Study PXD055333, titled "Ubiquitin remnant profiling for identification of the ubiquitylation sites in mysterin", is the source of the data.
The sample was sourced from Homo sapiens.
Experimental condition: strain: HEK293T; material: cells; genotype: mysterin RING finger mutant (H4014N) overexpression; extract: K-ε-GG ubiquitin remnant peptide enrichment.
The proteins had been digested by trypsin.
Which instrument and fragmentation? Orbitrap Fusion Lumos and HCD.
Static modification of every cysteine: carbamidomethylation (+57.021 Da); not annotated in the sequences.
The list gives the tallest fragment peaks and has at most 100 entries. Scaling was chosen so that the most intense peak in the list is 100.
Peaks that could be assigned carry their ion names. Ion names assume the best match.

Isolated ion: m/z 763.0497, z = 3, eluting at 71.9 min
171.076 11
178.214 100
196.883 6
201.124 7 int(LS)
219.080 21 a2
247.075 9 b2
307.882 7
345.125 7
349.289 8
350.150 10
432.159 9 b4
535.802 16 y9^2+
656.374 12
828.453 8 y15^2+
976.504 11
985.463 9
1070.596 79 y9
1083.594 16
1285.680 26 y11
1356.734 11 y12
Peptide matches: {"DMQGLSLDAASQPSK[GG]GGLLER": "90%"}
Modified residues: a diglycine remnant of ubiquitin on K15
Formula: C94H159N29O35S
Monoisotopic mass: 2286.1274 Da
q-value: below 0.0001
Protein: Multivesicular body subunit 12A (MVB12A, Q96EY5)
Residues the ladder does not order: D1-M2, Q3-G4, L5-S6, L7-A9, S11-Q12, P13-R21